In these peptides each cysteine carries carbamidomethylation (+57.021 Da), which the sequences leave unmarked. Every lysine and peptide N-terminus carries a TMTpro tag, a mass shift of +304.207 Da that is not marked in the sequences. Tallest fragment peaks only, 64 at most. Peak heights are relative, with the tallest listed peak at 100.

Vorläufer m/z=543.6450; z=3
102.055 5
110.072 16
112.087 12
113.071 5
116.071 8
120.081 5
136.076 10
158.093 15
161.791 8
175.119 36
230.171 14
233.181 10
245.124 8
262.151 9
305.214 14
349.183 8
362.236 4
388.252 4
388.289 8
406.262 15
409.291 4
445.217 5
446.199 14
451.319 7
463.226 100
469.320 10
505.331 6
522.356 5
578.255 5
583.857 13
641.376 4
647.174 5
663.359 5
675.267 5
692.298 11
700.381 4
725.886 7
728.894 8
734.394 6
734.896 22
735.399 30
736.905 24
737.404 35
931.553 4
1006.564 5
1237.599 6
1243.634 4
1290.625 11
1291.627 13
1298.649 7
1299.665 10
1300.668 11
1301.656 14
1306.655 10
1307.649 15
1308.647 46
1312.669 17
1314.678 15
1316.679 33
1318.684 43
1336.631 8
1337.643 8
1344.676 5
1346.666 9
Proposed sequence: TVKNDNSSR - secure
Modified residues: only the fixed ones; Precursor error: -0.4 ppm; Bonds covered: 8 of 8; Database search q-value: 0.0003; Measured neutral mass: 1627.913 Da; Order not fixed by the main ion series: none
Ion assignments: {"immonium R-NH3": 112.087, "y1-NH3": 158.093, "y1": 175.119, "y2-NH3": 245.124, "y2": 262.151, "intact tag": 305.214, "y3": 349.183, "b1": 406.262, "y4-H2O": 445.217, "y4-NH3": 446.199, "y4": 463.226, "b3++": 469.320, "b2": 505.331, "y5": 578.255, "b5++": 583.857, "y6-NH3": 675.267, "y6": 692.298}

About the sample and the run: The sample was prepared from Homo sapiens. The sample: strain: PC3; fraction: 12. Cleavage enzyme: trypsin. The peptide ions were fragmented by HCD; the mass spectrometer was Q Exactive.